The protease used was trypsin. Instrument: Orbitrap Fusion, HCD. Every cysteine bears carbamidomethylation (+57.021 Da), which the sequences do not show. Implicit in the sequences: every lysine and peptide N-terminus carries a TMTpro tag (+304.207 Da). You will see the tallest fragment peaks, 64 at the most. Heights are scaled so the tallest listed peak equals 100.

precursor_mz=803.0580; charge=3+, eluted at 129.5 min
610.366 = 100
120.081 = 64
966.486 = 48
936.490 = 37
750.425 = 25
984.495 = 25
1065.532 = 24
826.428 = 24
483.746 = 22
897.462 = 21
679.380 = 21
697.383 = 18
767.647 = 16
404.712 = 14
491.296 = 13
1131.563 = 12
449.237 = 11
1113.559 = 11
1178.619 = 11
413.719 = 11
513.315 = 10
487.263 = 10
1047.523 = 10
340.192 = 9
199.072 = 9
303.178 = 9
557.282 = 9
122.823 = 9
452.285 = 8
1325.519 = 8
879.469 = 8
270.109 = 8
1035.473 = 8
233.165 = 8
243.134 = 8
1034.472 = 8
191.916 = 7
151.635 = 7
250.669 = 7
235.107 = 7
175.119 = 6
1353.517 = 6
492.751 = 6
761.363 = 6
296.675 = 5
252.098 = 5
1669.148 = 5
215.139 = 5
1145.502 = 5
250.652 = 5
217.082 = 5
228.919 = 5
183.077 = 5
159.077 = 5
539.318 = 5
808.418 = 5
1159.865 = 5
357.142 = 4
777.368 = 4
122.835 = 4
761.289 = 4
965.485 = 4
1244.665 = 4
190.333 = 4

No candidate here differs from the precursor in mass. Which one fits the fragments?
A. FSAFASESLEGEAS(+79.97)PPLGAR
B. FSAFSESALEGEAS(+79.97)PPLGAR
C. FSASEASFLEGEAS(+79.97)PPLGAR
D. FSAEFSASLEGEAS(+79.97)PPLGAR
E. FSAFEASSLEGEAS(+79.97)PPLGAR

C: FSASEASFLEGEAS(+79.97)PPLGAR.

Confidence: very strong
Assignments: imm F 120.081 | internal-SA 159.077 | y1 175.119 | internal-SE-H2O 199.072 | internal-LE-CO 215.139 | internal-SE 217.082 | internal-SF 235.107 | internal-LE 243.134 | y3 303.178 | y7-H3PO4²⁺ 340.192 | b1 452.285 | y5 513.315 | b2 539.318 | y6 610.366 | b4-H2O 679.380 | b4 697.383 | y8-H3PO4 750.425 | y7 777.368 | b5-H2O 808.418 | b5 826.428 | b6-H2O 879.469 | b6 897.462 | y10-H3PO4 936.490 | b7-H2O 966.486 | b7 984.495 | y10 1034.472 | y10 M+1 1035.473 | y11-H3PO4 1065.532 | b8-H2O 1113.559 | b8 1131.563 | y11-H2O 1145.502 | y12-H3PO4 1178.619 | b9 1244.665